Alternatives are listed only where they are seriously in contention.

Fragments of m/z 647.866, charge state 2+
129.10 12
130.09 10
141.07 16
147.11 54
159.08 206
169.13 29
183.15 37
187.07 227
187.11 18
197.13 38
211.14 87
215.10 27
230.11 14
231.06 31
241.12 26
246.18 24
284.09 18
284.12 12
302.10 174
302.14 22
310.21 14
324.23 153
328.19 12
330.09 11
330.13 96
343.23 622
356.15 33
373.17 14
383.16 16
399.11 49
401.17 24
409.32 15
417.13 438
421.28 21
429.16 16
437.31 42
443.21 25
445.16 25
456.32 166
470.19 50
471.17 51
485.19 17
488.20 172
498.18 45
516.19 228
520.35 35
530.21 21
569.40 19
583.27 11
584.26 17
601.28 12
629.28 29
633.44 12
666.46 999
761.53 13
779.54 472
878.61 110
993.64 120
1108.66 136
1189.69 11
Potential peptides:
1. DADDVIPILPVK - 99%
Modified residues: none
Monoisotopic mass: 1293.7180 Da
Intensity explained: 92%
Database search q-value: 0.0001
From protein: TIP41-like protein (LOC113508434, A0A7E5X4F0)
Position in protein: 250-261
Observed mass: 1293.717 Da
Residues whose order the peaks leave open: D1-A2
Explained peaks: y1-H2O (129.10), y1-NH3 (130.09), y1 (147.11), a2 (159.08), int. PV-CO (169.13), int. IP-CO (183.15), b2 (187.07), int. DV-CO (187.11), int. PV (197.13), int. IP (211.14), int. DV (215.10), int. DD (231.06), y2 (246.18), b3-H2O (284.09), b3 (302.10), int. VIP (310.21), int. IPI (324.23), int. DVI (328.19), int. DDV (330.13), y3 (343.23), b4-H2O (399.11), int. ADDV (401.17), b4 (417.13), int. PILP (421.28), int. IPIL (437.31), int. DDVI (443.21), y4 (456.32), a5 (488.20), b5-H2O (498.18), b5 (516.19), int. PILPV (520.35), y5 (569.40), a6 (601.28), b6 (629.28), y6 (666.46), y7 (779.54), y8 (878.61), y9 (993.64), y10 (1108.66)

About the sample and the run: Organisms in this study: Spodoptera frugiperda and Trichoplusia ni. Sample conditions: strain: High Five; material: cells; extract: tryptic peptides, high pH reversed-phase prefractionated; method: MaxQuant Andromeda peak list, HCD FTMS. The enzyme used for digestion was trypsin. These are deconvoluted peaks, so an ion of higher charge, the precursor included, can appear at its 1+ m/z.